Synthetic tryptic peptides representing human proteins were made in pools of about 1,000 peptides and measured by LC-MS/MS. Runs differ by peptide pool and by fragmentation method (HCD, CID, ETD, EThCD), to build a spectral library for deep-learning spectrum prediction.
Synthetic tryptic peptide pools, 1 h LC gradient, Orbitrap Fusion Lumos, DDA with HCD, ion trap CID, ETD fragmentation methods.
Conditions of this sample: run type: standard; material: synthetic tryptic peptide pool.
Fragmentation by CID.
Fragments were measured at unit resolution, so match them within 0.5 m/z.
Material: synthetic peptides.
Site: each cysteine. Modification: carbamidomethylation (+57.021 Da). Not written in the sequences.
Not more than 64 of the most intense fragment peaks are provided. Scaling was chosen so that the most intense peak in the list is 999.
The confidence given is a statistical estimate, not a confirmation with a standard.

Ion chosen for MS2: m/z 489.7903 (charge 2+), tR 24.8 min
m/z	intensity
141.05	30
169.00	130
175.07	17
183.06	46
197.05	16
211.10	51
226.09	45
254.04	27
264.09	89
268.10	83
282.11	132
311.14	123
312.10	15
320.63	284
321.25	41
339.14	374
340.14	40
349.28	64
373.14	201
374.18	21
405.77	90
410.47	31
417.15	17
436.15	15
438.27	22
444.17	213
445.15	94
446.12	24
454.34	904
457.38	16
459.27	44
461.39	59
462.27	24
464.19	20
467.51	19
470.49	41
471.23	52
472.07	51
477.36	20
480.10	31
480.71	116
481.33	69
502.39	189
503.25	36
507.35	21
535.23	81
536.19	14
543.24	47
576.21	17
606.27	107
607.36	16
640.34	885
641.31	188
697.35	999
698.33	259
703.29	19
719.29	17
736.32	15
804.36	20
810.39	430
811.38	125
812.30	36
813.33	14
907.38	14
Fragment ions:
141.05 a2
169.00 b2
175.07 y1
254.04 a3
264.09 b3-H2O
282.11 b3
311.14 a4
320.63 y6(2+)
339.14 b4
349.28 y7(2+)
373.14 y3
374.18 y3 isotope
405.77 y8(2+)
436.15 b5
444.17 y4
454.34 y9(2+)
480.71 precursor-H2O(2+)
507.35 a6
535.23 b6
536.19 b6 isotope
543.24 y5
606.27 b7
607.36 b7 isotope
640.34 y6
641.31 y6 isotope
697.35 y7
698.33 y7 isotope
703.29 b8
804.36 b9
810.39 y8
811.38 y8 isotope
Putative IDs: {"APLGPVAPTR": "confident, 99%"}
Mods: none; Precursor mass error: +0.2 ppm; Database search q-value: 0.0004; Measured neutral mass: 977.566 Da